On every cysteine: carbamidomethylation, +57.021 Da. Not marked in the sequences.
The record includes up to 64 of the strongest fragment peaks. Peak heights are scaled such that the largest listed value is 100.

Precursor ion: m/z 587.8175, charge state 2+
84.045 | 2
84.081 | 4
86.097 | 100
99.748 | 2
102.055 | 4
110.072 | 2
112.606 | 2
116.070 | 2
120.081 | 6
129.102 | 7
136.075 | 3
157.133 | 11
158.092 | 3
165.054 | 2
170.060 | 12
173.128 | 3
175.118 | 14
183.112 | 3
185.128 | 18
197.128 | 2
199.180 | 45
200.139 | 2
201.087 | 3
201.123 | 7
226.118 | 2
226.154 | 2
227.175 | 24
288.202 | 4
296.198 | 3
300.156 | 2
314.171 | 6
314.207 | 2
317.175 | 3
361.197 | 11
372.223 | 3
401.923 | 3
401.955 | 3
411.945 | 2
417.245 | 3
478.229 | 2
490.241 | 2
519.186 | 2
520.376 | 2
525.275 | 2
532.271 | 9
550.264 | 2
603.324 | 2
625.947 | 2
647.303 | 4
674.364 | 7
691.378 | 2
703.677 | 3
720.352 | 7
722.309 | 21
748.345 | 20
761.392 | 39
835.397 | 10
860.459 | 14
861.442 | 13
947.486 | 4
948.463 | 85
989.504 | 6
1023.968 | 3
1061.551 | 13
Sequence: ILSLTDDELR
Confidence: 99%
Molecular formula: C50H87N13O19 | Theoretical neutral mass: 1173.6241 Da | Precursor error: -3.1 ppm | Intensity explained: 57% | Bonds covered: 9 of 9 | Neutral mass: 1173.620 Da | Residues whose order the peaks leave open: none
Marked peaks:
m/z 86.097: imm L/I
m/z 948.463: y8
m/z 199.180: a2
m/z 227.175: b2
m/z 748.345: y6
m/z 175.118: y1
m/z 1061.551: y9
m/z 532.271: y4
m/z 201.123: int(LS)
m/z 288.202: y2
m/z 102.055: imm E
m/z 647.303: y5
m/z 173.128: int(LS-CO)
m/z 183.112: int(LS-H2O)
m/z 417.245: y3
m/z 158.092: y1-NH3
m/z 296.198: b3-H2O
m/z 314.207: b3
m/z 84.045: imm E-H2O

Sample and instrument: organism=Schistosoma mansoni. Reanalysis of shotgun proteomics data from dissected esophageal fragments of adult Schistosoma mansoni worms, aimed at characterising esophageal gland proteins (such as MEG proteins) as potential vaccine antigens. The original design compared esophageal fragments with the posterior male body as a reference proteome. Dissected worm fragments were sonicated, denatured with RapiGest, reduced, alkylated and trypsin-digested; 700 ng of peptides per run were separated over a 90 min gradient on a Q Exactive HF in positive mode with Top16 DDA. The sample: material: esophageal fragment of adult worm; time: adult, 45 days after mouse infection. Digestion: trypsin. The mass spectrometer was Q Exactive HF.